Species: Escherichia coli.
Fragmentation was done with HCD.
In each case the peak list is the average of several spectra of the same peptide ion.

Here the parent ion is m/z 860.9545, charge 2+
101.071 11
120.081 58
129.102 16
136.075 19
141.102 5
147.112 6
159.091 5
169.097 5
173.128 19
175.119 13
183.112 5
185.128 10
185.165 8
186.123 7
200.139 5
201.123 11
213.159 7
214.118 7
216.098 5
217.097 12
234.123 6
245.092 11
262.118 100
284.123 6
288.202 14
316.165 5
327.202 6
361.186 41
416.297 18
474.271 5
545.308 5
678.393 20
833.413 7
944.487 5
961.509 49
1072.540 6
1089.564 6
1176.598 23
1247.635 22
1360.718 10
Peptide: FNVLASQPADFDRIK - 99%
PTMs: none; Intensity explained: 81%; Source protein: Ribose import binding protein RbsB (rbsB, P02925); Position in protein: 179-193; Species: Escherichia coli
Fragment annotation: 101.071 is Q immonium | 120.081 is F immonium | 129.102 is y1-H2O+ | 141.102 is internal PA-CO | 147.112 is y1+ | 169.097 is internal PA | 185.128 is internal LA | 185.165 is internal VL-CO | 186.123 is internal NV-CO | 213.159 is internal VL | 214.118 is internal NV | 216.098 is internal SQ | 234.123 is a2+ | 245.092 is b2-NH3+ | 262.118 is b2+ | 284.123 is internal PAD | 327.202 is internal NVL | 361.186 is b3+ | 416.297 is y3+ | 474.271 is b4+ | 545.308 is b5+ | 678.393 is y5+ | 944.487 is y8-NH3+ | 961.509 is y8+ | 1072.540 is y9-NH3+ | 1089.564 is y9+ | 1176.598 is y10+ | 1247.635 is y11+ | 1360.718 is y12+